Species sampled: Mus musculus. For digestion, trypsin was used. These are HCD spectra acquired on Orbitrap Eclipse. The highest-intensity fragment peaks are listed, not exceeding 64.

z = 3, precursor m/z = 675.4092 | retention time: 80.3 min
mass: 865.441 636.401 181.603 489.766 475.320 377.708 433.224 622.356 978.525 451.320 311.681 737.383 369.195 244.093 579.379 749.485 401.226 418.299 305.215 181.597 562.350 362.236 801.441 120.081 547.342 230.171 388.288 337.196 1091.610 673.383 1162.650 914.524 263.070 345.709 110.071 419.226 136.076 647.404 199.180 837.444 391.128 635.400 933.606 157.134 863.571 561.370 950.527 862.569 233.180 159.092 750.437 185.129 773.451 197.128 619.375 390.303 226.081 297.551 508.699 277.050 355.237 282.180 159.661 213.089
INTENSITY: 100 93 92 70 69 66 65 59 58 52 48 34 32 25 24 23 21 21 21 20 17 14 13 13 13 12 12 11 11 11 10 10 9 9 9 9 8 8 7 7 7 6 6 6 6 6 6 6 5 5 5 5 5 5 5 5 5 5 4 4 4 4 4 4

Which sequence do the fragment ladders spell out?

Neutral precursor mass: 2023.206 Da, from m/z 675.4092 at charge 3+.

y series read C-terminus first; origin at water plus a proton (19.018):
y1 451.320: +432.302 = K(+304.21)
y2 579.379: +128.059 = Q
y3 636.401: +57.022 = G
y4 749.485: +113.084 = L/I
y5 862.569: +113.084 = L/I
y6 933.606: +71.037 = A
Last y -> MH+ (whole peptide): 1090.61 = an unassigned stretch

Reading from the N-terminal end, the b series starts at a proton (1.007):
b1 362.236: +361.229 = G with the terminal +304.21
b2 475.320: +113.084 = L/I
b3 622.356: +147.036 = M(+15.99)
b4 737.383: +115.027 = D
b5 865.441: +128.058 = Q
b6 978.525: +113.084 = L/I
b7 1091.610: +113.085 = L/I
b8 1162.650: +71.040 = A

Match = [TMTpro]-GIM[Oxidation]DQLIALLGQK[TMTpro], mass (calc.) = 2023.200 Da. The steps do not tell L from I, so the letters chosen there are not shown by the ladders.

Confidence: 0.99
Peak annotations: 157.13: internal IA-28, 185.13: internal IA, 244.09: internal DQ, 263.07: internal M[Oxidation]D, 305.22: cleaved tag, 355.24: internal QLI, 362.24: b1, 391.13: internal M[Oxidation]DQ, 451.32: y1, 475.32: b2, 561.37: y2-18, 562.35: y2-17, 579.38: y2, 619.38: y3-17, 622.36: b3, 636.40: y3, 673.38: b4-64, 737.38: b4, 749.49: y4, 801.44: b5-64, 837.44: a5, 862.57: y5, 863.57: y5+i, 865.44: b5, 914.52: b6-64, 933.61: y6, 950.53: a6, 978.53: b6, 1091.61: b7, 1162.65: b8